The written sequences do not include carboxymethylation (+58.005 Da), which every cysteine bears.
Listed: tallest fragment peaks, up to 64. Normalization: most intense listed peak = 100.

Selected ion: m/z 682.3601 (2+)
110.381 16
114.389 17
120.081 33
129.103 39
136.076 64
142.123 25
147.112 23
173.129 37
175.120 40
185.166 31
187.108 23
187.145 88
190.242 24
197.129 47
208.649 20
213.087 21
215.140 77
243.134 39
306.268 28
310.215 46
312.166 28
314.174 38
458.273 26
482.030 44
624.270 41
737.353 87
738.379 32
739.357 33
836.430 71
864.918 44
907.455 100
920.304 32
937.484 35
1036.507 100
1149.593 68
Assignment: ITLEAVLNTTCK (very strong, 99%)
PTMs: only the fixed ones; Theoretical neutral mass: 1362.7065 Da; Precursor mass error: -0.6 ppm; Intensity explained: 57%; Bonds covered: 7 of 11; Protein match: Zinc finger CCHC domain-containing protein 17 (ZCCHC17, Q9NP64); Residues: 123-134; Protein's organism: Homo sapiens
Peak labels:
  147.112 y_1 +K
  624.270 y_5
  737.353 y_6 +L
  836.430 y_7 +V
  907.455 y_8 +A
  1036.507 y_9 +E
  1149.593 y_10 +L
  215.140 b_2 +IT
  129.103 y_1-H2O
  197.129 b_2-H2O
  310.215 b_3-H2O
  187.145 a_2
  243.134 LE internal
  314.174 LEA internal

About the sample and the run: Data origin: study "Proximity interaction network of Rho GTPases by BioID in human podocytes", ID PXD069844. The analysed material came from Homo sapiens. Enzymatic digestion was performed using trypsin. Which instrument? Orbitrap Fusion.